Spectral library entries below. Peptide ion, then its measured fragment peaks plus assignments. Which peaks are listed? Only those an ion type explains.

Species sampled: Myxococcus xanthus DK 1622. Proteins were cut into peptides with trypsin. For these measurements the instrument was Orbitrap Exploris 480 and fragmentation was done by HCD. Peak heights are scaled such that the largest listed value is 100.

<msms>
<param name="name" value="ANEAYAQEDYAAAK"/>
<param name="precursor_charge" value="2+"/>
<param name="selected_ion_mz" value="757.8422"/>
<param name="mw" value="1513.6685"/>
<moz>298.102 315.131 369.140 386.167 638.314 767.358 878.389 895.415 966.455 1129.518 1200.555 1329.593</moz>
<relInt>26 61 38 33 18 34 20 36 100 94 42 17</relInt>
<annotation>"b3-NH3" "b3" "b4-NH3" "b4" "y6" "y7" "y8-NH3" "y8" "y9" "y10" "y11" "y12"</annotation>
</msms>
Confidence: firm, 99%

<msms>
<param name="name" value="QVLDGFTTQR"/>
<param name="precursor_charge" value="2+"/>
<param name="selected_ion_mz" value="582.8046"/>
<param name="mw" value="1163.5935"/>
<moz>286.143 303.179 323.208 324.194 387.204 404.227 438.234 505.274 573.800 652.344 709.363 806.383 824.389 919.460 937.473 1036.545</moz>
<relInt>10 6 7 7 7 12 9 38 98 13 61 6 70 5 100 8</relInt>
<annotation>"LDG internal" "y2" "b3-H2O" "b3-NH3" "y3-NH3" "y3" "b4-H2O" "y4" "prec-H2O 2+" "y5" "y6" "y7-H2O" "y7" "y8-H2O" "y8" "y9"</annotation>
</msms>
Confidence: firm, 99%

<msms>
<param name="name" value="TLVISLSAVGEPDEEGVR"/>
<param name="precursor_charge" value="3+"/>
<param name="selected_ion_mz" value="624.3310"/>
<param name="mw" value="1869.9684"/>
<moz>286.141 314.208 331.207 401.191 427.291 460.255 496.314 514.324 589.293 609.396 627.408 696.433 704.325 767.462 785.472 801.374 930.409 969.434 987.438 1086.507 1157.542 1244.569</moz>
<relInt>4 16 8 61 4 7 7 4 19 4 5 5 18 5 5 100 7 4 56 8 4 5</relInt>
<annotation>"VGE internal" "b3" "y3" "y7 2+" "b4" "y4" "b5-H2O" "b5" "y5" "b6-H2O" "b6" "b7-H2O" "y6" "b8-H2O" "b8" "y7" "y8" "y9-H2O" "y9" "y10" "y11" "y12"</annotation>
</msms>
Confidence: firm, 99%

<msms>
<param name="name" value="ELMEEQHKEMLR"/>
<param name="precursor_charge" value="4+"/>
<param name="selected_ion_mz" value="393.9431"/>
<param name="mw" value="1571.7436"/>
<moz>261.091 288.202 330.181 333.413 338.694 407.224 419.245 444.212 462.246 462.743 526.769 530.278 535.774 548.291 591.289 600.295 676.383 813.438</moz>
<relInt>17 21 8 8 13 44 23 72 17 25 47 12 53 72 75 100 30 12</relInt>
<annotation>"ME internal" "y2" "y5-NH3 2+" "y10 4+" "y5 2+" "y6 2+" "y3" "y10 3+" "y7-H2O 2+" "y7-NH3 2+" "y8-H2O 2+" "y4-H2O" "y8 2+" "y4" "y9-H2O 2+" "y9 2+" "y5" "y6"</annotation>
</msms>
Confidence: firm, 99%

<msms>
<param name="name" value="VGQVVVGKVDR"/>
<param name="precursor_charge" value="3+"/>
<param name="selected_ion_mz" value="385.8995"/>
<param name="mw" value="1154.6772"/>
<moz>268.128 285.156 287.669 290.146 356.232 367.198 384.225 389.215 425.260 436.272 491.790 500.297 517.308 520.297 528.812 557.299 574.331 772.467 871.533</moz>
<relInt>6 59 15 6 9 6 21 18 5 37 30 9 12 18 99 7 100 81 39</relInt>
<annotation>"b3-NH3" "b3" "y5 2+" "y2" "a4" "b4-NH3" "b4" "y3" "b9-NH3 2+" "y8 2+" "y9-NH3 2+" "y9 2+" "y4" "y10-NH3 2+" "y10 2+" "y5-NH3" "y5" "y7" "y8"</annotation>
</msms>
Confidence: firm, 99%